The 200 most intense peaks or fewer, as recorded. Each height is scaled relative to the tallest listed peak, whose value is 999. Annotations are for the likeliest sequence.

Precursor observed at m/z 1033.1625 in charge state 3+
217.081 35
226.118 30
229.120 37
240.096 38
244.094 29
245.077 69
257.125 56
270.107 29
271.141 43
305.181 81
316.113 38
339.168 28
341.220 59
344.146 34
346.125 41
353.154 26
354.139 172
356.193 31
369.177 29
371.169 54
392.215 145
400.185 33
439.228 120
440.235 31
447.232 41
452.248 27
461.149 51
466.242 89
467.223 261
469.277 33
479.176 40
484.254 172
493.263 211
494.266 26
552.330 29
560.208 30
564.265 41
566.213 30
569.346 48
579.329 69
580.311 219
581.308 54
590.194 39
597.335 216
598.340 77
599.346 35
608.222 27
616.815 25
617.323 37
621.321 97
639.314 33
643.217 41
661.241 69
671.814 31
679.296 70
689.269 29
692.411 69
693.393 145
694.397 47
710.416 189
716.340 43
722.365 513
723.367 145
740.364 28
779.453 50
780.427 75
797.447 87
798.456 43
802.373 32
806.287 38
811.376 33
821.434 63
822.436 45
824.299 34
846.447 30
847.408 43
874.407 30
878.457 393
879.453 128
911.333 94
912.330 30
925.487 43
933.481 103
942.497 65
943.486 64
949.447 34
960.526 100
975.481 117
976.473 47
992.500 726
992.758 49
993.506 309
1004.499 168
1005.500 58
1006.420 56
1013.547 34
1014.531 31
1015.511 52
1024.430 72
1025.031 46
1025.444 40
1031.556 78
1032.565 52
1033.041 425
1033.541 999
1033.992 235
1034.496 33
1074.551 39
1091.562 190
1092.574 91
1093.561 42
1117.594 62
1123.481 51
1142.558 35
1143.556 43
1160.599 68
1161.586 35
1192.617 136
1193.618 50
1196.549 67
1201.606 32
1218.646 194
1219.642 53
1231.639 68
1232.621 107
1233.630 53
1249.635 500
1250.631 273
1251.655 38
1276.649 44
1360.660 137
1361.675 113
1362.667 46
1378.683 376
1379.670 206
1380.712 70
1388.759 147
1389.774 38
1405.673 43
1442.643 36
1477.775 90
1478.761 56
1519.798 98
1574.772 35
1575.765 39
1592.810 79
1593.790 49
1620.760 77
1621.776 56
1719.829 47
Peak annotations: y3 (305.181) | y4 (392.215) | y5 (493.263) | y6 (621.321) | y7 (722.365) | y8 (821.434) | y9 (878.457) | y10 (992.500) | y11 (1091.562) | y12 (1192.617) | y13 (1249.635) | y14 (1378.683) | y15 (1477.775) | y16 (1592.810) | y17 2+ (847.408) | b2 (257.125) | b3 (371.169) | b4 (484.254) | b5 (597.335) | b6 (710.416) | b7 (797.447) | b8 (960.526) | b9 (1031.556) | b10 (1160.599) | b14 (1620.760) | b15 (1719.829) | y10-NH3 (975.481) | y11-NH3 (1074.551) | y13-H2O (1231.639) | y13-NH3 (1232.621) | y13-NH3 2+ (616.815) | y14-H2O (1360.660) | y16-H2O (1574.772) | y16-NH3 (1575.765) | b2-NH3 (240.096) | b3-H2O (353.154) | b3-NH3 (354.139) | b4-H2O (466.242) | b4-NH3 (467.223) | b5-H2O (579.329) | b5-NH3 (580.311) | b6-H2O (692.411) | b6-NH3 (693.393) | b7-H2O (779.453) | b7-NH3 (780.427) | b8-H2O (942.497) | b8-NH3 (943.486) | b9-H2O (1013.547) | b9-NH3 (1014.531) | b10-NH3 (1143.556) | a5 (569.346) | int TD (217.081) | int VE (229.120) | int ED (245.077) | int VNG (271.141) | int AED (316.113) | int NLI (341.220) | int DVE (344.146) | int DET (346.125) | int QNL (356.193) | int DETD (461.149) | int QNLI (469.277) | int YAED (479.176) | y5 isotope (494.266) | b5 isotope (598.340) | b5 2nd isotope (599.346) | y13-NH3 2+ isotope (617.323) | b6-NH3 isotope (694.397) | y7 isotope (723.367) | b7 isotope (798.456) | y8 isotope (822.436) | y9 isotope (879.453) | y10 isotope (993.506) | b9 isotope (1032.565) | y11 isotope (1092.574) | y12 isotope (1193.618) | y13-NH3 isotope (1233.630) | y13 isotope (1250.631) | y14-H2O isotope (1361.675) | y14-H2O 2nd isotope (1362.667) | b14 isotope (1621.776)
Best candidate: QQNLILSYAEDETDVEGTVNGVTQTSTGK
Confidence: confident
PTMs: none | Share of listed intensity explained: 64% | Bond coverage: 24 of 28 | Order not fixed by the main ion series: D11-E12, T27-K29
Another precursor seems to contribute: LGNDFMGITLASSQAISNAR (2+), giving b4 (400.185) | y4 (447.232) | y8 (846.447) | y9 (933.481) | b9 (949.447) | y11 (1117.594) | y12 (1218.646) | y14 (1388.759) | y15 (1519.798)

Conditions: The sample analysed here came from Cricetulus griseus. Experimental condition: strain: CHO-K1 (monoclonal antibody producing); material: cells; medium: SFM-II; treatment: 37 °C (no shift). Proteins were cut into peptides with trypsin. Instrument used: Orbitrap Eclipse. Fragmentation used: HCD.